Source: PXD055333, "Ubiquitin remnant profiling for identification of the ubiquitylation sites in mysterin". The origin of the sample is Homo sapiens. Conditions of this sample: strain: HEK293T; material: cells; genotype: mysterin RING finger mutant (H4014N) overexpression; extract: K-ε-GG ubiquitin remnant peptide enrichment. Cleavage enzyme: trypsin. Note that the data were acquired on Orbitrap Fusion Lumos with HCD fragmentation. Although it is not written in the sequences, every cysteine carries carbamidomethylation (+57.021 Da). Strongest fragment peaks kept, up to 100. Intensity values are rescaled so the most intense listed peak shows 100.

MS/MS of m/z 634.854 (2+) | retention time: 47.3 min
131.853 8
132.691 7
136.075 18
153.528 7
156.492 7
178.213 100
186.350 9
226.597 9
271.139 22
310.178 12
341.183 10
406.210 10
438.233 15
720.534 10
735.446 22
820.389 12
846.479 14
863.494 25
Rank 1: YK[GG]QALLQYK (99%)
Elemental formula: C59H93N15O16
Share of listed intensity explained: 37%
Bond coverage: 4 of 8
From protein: Peptidyl-prolyl cis-trans isomerase FKBP4 (FKBP4, Q02790)
Species: Homo sapiens
Matched peaks:
  310.18 y2
  438.23 y3
  735.45 y6
  863.49 y7
  406.21 b2
  846.48 y7-NH3
  136.08 imm(Y)